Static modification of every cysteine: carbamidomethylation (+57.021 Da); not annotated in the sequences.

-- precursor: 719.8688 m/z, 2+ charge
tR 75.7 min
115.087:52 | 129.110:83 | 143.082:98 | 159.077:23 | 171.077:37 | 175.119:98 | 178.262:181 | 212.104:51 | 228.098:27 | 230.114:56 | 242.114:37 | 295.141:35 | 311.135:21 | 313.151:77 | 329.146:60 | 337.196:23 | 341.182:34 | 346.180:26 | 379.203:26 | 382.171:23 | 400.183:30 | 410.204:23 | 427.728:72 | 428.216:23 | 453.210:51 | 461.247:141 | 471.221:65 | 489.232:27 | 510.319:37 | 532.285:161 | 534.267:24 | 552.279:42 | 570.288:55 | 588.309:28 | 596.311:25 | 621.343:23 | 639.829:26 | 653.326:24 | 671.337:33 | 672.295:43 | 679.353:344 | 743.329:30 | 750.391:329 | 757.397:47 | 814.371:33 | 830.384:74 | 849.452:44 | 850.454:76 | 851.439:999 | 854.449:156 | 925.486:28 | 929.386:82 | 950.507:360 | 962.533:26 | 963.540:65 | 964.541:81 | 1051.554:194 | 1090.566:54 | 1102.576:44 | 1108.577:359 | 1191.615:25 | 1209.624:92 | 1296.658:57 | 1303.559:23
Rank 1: AASTGTVTAFAGSAAR
Confidence in the match: almost certain
PTMs: none; Chemical formula: C60H99N19O22; Calculated monoisotopic mass: 1437.7212 Da; Matched intensity: 67%; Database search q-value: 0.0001; Order not fixed by the main ion series: G12-A15
Ions assigned:
115.087 → a2
143.082 → b2
159.077 → internal AS
175.119 → y1
212.104 → b3-H2O
230.114 → b3
313.151 → b4-H2O
461.247 → y5
471.221 → b6-H2O
489.232 → b6
532.285 → y6
570.288 → b7-H2O
596.311 → y13-H2O++
639.829 → y14-H2O++
671.337 → b8-H2O
679.353 → y7
750.391 → y8
851.439 → y9
950.507 → y10
1051.554 → y11
1090.566 → y12-H2O
1108.577 → y12
1191.615 → y13-H2O
1209.624 → y13
1296.658 → y14

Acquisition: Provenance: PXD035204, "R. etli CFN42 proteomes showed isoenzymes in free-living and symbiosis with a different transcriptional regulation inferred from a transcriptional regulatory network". The biological source of the sample is Rhizobium etli CFN 42. Experimental condition: strain: CFN42; material: free-living cells; setting: free-living culture; time: 6 h growth; medium: minimal medium with ammonium chloride and succinate. Digestion of the proteins employed trypsin. Acquired on LTQ with HCD.